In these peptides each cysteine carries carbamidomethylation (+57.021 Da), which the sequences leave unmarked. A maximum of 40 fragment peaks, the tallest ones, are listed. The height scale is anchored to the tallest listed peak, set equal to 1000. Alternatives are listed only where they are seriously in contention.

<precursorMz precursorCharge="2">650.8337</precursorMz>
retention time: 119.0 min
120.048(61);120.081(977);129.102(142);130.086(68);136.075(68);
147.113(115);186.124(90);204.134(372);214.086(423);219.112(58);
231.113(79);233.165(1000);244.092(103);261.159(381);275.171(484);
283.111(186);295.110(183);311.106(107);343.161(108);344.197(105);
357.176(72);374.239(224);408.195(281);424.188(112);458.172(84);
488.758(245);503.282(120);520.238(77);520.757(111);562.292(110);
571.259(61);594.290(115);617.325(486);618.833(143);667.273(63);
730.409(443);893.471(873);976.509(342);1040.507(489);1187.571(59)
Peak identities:
y(1)	147.113
y(2)	204.134
y(3)	275.171
y(4)	374.239
y(5)	503.282
y(6)	617.325
y(7)	730.409
y(8)	893.471
y(9)	1040.507
y(9)²⁺	520.757
y(10)	1187.571
y(10)²⁺	594.290
b(2)	261.159
b(3)	408.195
b(4)	571.259
y(1)-H2O	129.102
y(1)-NH3	130.086
y(2)-H2O	186.124
y(9)-CH4SO	976.509
y(9)-CH4SO²⁺	488.758
y(10)-CH4SO²⁺	562.292
b(3)-CH4SO	344.197
a(2)	233.165
p-CH4SO²⁺	618.833
internal-NE	244.092
internal-M(+15.99)Y-CO	283.111
internal-FM(+15.99)	295.110
internal-M(+15.99)Y	311.106
internal-NEV	343.161
internal-LNE	357.176
internal-M(+15.99)YL	424.188
internal-FM(+15.99)Y	458.172
internal-YLNE	520.238
immonium F	120.081
immonium Y	136.075
Best candidate: LFM(+15.99)YLNEVAGK
Confidence: near certain, 99%
Mods: oxidation on M3; Elemental formula: C60H93N13O17S; Monoisotopic mass: 1299.6533 Da; Mass error: -0.4 ppm; Taxon: Homo sapiens; Residues whose order the peaks leave open: none

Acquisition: Species sampled: Homo sapiens. Experimental condition: method: Q Exactive, LC-MS/MS. The spectra were recorded with HCD fragmentation.